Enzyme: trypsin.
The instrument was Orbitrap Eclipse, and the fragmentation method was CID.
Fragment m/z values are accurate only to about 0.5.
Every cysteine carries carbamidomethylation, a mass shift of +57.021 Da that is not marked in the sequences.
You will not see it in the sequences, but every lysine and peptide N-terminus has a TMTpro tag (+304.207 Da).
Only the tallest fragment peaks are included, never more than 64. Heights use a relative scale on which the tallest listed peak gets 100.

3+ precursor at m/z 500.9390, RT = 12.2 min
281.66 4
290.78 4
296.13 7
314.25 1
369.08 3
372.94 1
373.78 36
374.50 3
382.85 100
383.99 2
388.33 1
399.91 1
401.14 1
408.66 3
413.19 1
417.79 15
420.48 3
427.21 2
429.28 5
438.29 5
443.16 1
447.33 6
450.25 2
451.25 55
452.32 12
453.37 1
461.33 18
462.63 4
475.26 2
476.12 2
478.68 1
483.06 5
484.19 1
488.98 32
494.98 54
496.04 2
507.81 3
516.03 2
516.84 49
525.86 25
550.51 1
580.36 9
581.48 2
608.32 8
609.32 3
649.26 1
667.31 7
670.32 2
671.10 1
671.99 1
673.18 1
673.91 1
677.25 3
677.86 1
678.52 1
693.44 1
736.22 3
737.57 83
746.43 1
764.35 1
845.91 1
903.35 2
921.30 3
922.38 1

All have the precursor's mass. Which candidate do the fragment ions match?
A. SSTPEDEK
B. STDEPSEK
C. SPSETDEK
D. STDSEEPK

B - STDEPSEK.

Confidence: confident
Fragment assignments: 451.25 y1 +K; 580.36 y2 +E; 290.78 y2 2+; 667.31 y3 +S; 382.85 y4 2+ +P; 447.33 y5 2+ +E; 608.32 b3 +STD; 369.08 b4 2+ +E; 417.79 b5 2+ +P; 921.30 b6 +S; 461.33 b6 2+; 525.86 b7 2+ +E; 373.78 y4-H2O 2+; 438.29 y5-H2O 2+; 475.26 b2-H2O; 408.66 b5-H2O 2+; 516.84 b7-H2O 2+; 494.98 parent-H2O 3+; 452.32 y1 13C; 581.48 y2 13C; 609.32 b3 13C; 922.38 b6 13C